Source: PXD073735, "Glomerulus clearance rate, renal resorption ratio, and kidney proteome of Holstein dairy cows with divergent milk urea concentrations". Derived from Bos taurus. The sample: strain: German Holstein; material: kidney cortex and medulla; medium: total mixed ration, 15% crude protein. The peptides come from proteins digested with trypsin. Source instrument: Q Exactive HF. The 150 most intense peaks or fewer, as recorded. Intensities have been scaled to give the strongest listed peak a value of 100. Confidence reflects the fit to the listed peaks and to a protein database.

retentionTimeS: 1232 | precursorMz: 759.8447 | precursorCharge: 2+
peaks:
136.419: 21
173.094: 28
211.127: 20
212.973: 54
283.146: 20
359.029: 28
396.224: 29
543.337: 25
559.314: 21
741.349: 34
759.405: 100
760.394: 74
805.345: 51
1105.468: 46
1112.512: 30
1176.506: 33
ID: ATVAAGDQPADAEM(+15.99)R 90%
Modified residues: oxidation on M14 | Chemical formula: C60H99N19O25S | Error: -2.1 ppm | Intensity explained: 36% | Bond coverage: 4 of 14 | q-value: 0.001 | Source protein: Peptidyl-prolyl cis-trans isomerase FKBP4 (FKBP4, Q9TRY0) | Residues: 427-441 | Organism: Bos taurus | Measured neutral mass: 1517.675 Da
Peak labels: 173.094 is b2; 396.224 is b5-H2O; 741.349 is y7-CH4SO; 805.345 is y7; 1105.468 is y10; 1176.506 is y11